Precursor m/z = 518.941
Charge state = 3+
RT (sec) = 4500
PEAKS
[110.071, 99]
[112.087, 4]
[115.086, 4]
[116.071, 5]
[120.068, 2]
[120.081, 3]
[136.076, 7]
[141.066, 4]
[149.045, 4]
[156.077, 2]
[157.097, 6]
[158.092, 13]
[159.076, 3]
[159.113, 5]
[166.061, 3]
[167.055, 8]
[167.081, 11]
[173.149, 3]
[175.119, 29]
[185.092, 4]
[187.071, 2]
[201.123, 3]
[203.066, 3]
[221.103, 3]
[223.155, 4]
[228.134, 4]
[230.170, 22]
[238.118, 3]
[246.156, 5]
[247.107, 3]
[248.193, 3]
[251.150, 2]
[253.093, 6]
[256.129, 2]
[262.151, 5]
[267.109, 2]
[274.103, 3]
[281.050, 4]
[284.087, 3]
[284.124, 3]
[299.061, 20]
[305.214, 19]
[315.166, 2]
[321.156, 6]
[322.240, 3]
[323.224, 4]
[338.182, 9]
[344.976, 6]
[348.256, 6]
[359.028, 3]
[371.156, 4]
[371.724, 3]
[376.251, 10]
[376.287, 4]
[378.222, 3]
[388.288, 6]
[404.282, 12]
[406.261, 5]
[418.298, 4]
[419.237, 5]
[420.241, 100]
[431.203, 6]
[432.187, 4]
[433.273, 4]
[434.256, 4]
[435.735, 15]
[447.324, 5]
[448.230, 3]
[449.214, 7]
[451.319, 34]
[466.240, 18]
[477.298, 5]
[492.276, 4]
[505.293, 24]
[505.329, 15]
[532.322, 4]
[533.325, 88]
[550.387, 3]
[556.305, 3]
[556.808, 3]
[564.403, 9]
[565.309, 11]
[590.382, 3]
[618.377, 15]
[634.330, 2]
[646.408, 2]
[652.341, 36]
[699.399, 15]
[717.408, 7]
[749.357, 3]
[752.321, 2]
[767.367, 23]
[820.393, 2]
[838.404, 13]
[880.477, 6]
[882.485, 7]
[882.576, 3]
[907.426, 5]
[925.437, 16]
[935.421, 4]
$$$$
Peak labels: 175.119 [y(1) +R] | 338.182 [y(2) +Y] | 466.240 [y(3) +Q] | 565.309 [y(4) +V] | 652.341 [y(5) +S] | 767.367 [y(6) +D] | 838.404 [y(7) +A] | 925.437 [y(8) +S] | 420.241 [b(1) +(tmtpro)-D] | 533.325 [b(2) +L] | 717.408 [b(4) +PS] | 158.092 [y(1)-NH3] | 321.156 [y(2)-NH3] | 448.230 [y(3)-H2O] | 449.214 [y(3)-NH3] | 634.330 [y(5)-H2O] | 749.357 [y(6)-H2O] | 820.393 [y(7)-H2O] | 907.426 [y(8)-H2O] | 699.399 [b(4)-H2O] | 505.329 [a(2)] | 141.066 [internal SA-H2O] | 157.097 [internal PS-CO] | 159.076 [internal SA] | 167.081 [internal PS-H2O] | 185.092 [internal PS] | 187.071 [internal AD] | 203.066 [internal DS] | 228.134 [internal VQ] | 238.118 [internal PSA-H2O] | 256.129 [internal PSA] | 274.103 [internal SAD] | 315.166 [internal SVQ] | 371.156 [internal PSAD] | 112.087 [R-NH3 immonium] | 136.076 [Y immonium] | 305.214 [intact tag]
Call: (tmtpro)-DLPSADSVQYR - 0.99
Formula: C61[13C]7H108N16[15N]2O23
Intensity explained: 52%
Bonds covered: 10 of 10
Precursor neutral mass: 1553.801 Da
Stretches of unproven order: none

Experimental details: Source organism: Homo sapiens. The protease here was trypsin. Tandem mass spectra were obtained on Orbitrap Exploris 480 by means of HCD fragmentation.